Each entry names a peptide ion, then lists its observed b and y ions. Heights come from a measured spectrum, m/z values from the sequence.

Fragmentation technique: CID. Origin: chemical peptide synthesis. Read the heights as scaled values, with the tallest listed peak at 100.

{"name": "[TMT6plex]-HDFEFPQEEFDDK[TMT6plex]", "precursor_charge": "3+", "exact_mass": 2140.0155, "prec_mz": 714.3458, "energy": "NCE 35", "mz": [618.8009,694.8196,905.4355,753.3980,606.3297,768.3538,630.2983,825.8673,883.3808,491.3027,692.3351,882.4406,376.2757,758.3671,565.7770,1011.4832,1130.5469,453.2214,377.2027,629.3245,379.6872,501.7478,1236.5946,482.2561,570.2745,830.3906,315.1659,367.2291,756.8564,887.9041,1139.5417,506.2452,1002.4882,1259.5895], "intensity": [100,96,91,49,45,38,37,32,24,23,23,23,22,19,16,11,7,6,5,5,4,4,4,3,3,3,2,2,2,2,2,1,1,1], "annotation": ["y8++","b9++","b5","y4","y3","b10++","b8++","b11++","b12++","y2","y9++","y5","y1","b4","b7++","y6","b7","b5++","y4++","b3","b4++","b6++","y8","b2","y7++","y11++","b3++","b1","y10++","y12++","y7","y6++","b6","b8"]}

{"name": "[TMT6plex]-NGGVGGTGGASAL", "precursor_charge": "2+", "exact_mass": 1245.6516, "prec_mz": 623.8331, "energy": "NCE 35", "mz": [614.3459,557.3245,690.3417,957.4951,475.2511,772.4151,1044.5271,290.1711,344.2131,401.2346,576.2988,633.3203,671.3674,829.4365,886.4580,903.4531,203.1390,418.2296,458.2561], "intensity": [100,34,22,22,16,16,9,6,6,6,6,6,6,6,6,6,3,3,3], "annotation": ["b5","b4","y9","b10","y6","b7","b11","y3","b1","b2","y7","y8","b6","b8","b9","y12","y2","y5","b3"]}

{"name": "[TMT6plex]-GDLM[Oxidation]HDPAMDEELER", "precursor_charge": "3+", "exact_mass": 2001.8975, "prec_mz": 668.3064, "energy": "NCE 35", "mz": [457.7156,1089.4882,545.2477,914.4240,402.2186,801.3503,400.2021,921.3982,515.3027,790.3577,675.3308,607.2808,850.3789,1204.5150,417.2456,496.7213,506.2420,546.2882,602.7612,799.3970,992.4354,793.8369,729.3156,304.1616,744.8083], "intensity": [100,50,19,13,12,9,8,8,7,7,6,5,5,5,4,4,4,4,4,4,4,3,2,1,1], "annotation": ["b6++","y9","y9++","b6","b2","y13++","b5++","y7","b3","y6","y5","b9++","b13++","y10","y3","y8++","b7++","y4","y10++","b5","y8","b12++","b11++","y2","y12++"]}

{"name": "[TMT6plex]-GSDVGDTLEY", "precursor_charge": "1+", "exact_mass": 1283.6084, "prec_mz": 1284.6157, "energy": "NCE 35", "mz": [760.3675,1103.5417,489.2506,974.4992,861.4152,588.3190,645.3405,374.2237], "intensity": [100,89,42,31,22,12,7,2], "annotation": ["b6","b9","b3","b8","b7","b4","b5","b2"]}

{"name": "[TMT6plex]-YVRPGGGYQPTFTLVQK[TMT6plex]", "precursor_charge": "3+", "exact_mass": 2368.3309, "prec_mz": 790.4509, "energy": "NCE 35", "mz": [604.3247,776.9091,603.4027,883.9750,504.3343,933.5092,376.2757,703.3749,716.4868,755.9270,817.5345,827.4330,997.5385,1162.7034,964.6029,1207.6421,727.4163,784.4377,581.8553,861.4749,652.8511,648.4031,745.4558,645.8846,492.3019,989.0596,1065.6505,1079.5835,393.2336,458.7637,540.2954,939.5254,401.7423,533.3289,802.4773,916.5202,1405.7426,358.7470,430.2530,812.9484,859.4988,1552.8110,1766.9427,302.2050,324.7052,409.2709,482.8051,1453.8252], "intensity": [100,90,87,87,83,73,67,52,50,46,42,42,38,33,27,27,23,23,17,17,15,13,13,12,10,10,10,10,8,8,8,8,6,6,6,6,6,4,4,4,4,4,4,2,2,2,2,2], "annotation": ["b9++","b12++","y3","b14++","y2","b15++","y1","b11++","y4","y11++","y5","b13++","b16++","y8","y6","b9","y10++","y12++","y8++","y14++","b10++","b3","b4","y9++","b2","y16++","y7","b8","b1","b7++","b8++","y15++","b5++","y7++","b5","b7","b11","y4++","b6++","y13++","b6","b12","b14","y3++","b3++","y5++","y6++","y10"]}

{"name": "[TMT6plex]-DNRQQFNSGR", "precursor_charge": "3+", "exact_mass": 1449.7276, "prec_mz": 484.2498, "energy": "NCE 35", "mz": [553.7761,345.1971,638.8152,580.2838,566.7885,433.2154,308.1742,610.3045,459.2401,708.3423,836.4009,175.1190,319.1725,436.2328,509.7670,496.7547,615.3412,372.2035,232.1404,418.7041], "intensity": [100,66,23,14,11,9,7,7,6,5,5,4,4,4,4,3,3,2,1,1], "annotation": ["y9++","b1","b9++","y5","b7++","y4","b3++","b8++","b2","y6","y7","y1","y3","b5++","b6++","y8++","b3","b4++","y2","y7++"]}